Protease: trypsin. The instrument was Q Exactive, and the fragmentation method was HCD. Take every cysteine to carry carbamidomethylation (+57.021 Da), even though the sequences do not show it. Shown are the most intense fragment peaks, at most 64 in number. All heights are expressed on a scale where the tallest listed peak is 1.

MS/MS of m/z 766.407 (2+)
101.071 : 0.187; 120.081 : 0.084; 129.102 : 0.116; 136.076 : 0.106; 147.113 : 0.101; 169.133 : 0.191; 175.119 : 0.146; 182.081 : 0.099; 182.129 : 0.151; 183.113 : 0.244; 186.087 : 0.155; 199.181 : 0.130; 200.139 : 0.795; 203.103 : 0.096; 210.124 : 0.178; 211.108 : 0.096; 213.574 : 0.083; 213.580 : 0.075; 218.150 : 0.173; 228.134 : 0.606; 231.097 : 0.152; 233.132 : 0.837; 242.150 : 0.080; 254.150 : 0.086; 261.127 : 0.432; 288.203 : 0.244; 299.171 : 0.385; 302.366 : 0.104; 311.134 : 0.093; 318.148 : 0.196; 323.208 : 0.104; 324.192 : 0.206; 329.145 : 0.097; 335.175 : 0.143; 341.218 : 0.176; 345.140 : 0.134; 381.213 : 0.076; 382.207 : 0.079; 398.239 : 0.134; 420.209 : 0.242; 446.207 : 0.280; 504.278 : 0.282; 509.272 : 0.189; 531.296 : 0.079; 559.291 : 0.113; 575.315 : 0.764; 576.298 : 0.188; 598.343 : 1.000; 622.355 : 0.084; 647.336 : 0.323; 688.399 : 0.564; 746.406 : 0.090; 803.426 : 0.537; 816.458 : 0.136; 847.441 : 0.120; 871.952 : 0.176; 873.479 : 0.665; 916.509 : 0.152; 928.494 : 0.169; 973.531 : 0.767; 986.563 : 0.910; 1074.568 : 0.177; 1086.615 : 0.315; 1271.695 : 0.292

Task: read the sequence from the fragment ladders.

The neutral mass calculated from the precursor m/z 766.407 and charge 2+ is 1530.799 Da.

Beginning at water plus a proton (19.018), read the y ions from the C-terminus:
y1 147.113: +128.095 = K
y2 218.150: +71.037 = A
y4 420.209: +202.059 = a gap, perhaps A + M, or D + S
y 576.298: +156.089 = a gap, perhaps R, or G + V
y 647.336: +71.038 = A
y 746.406: +99.070 = V
y 803.426: +57.020 = G
y 916.509: +113.083 = L/I
y 973.531: +57.022 = G
y 1086.615: +113.084 = L/I
y 1271.695: +185.080 = a gap, perhaps A + N, or G + Q
The last y ion falls 260.11 short of MH+, which corresponds to a gap, perhaps L/I + M(+15.99), or P + Y

b fragments, read from the N-terminus, starting with one proton (1.007):
b2 261.127: +260.120 = a gap, perhaps L/I + M(+15.99), or P + Y
b3 318.148: +57.021 = G
b4 446.207: +128.059 = Q
b5 559.291: +113.084 = L/I

Combined: {260.120}GQLGLGVA{156.089}{202.059}AK. These steps give only the mass of each gap. I and L are not distinguished.

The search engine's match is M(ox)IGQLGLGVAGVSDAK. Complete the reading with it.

260.120 Da is M(ox)I, whose residues add up to 260.119.
156.089 Da is GV, whose residues add up to 156.090.
202.059 Da is SD, whose residues add up to 202.059.
Whole peptide: calculated 1530.808 Da, measured 1530.799.

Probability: 0.90
Annotation: 101.07 [immonium Q], 129.10 [y1-H2O], 147.11 [y1], 200.14 [y2-H2O], 218.15 [y2], 228.13 [internal GLG], 233.13 [a2], 254.15 [b3-CH4SO], 261.13 [b2], 299.17 [internal IGQ], 318.15 [b3], 341.22 [internal LGLG], 382.21 [b4-CH4SO], 420.21 [y4], 446.21 [b4], 531.30 [a5], 559.29 [b5], 576.30 [y6], 647.34 [y7], 746.41 [y8], 803.43 [y9], 916.51 [y10], 973.53 [y11], 1086.62 [y12], 1271.70 [y14]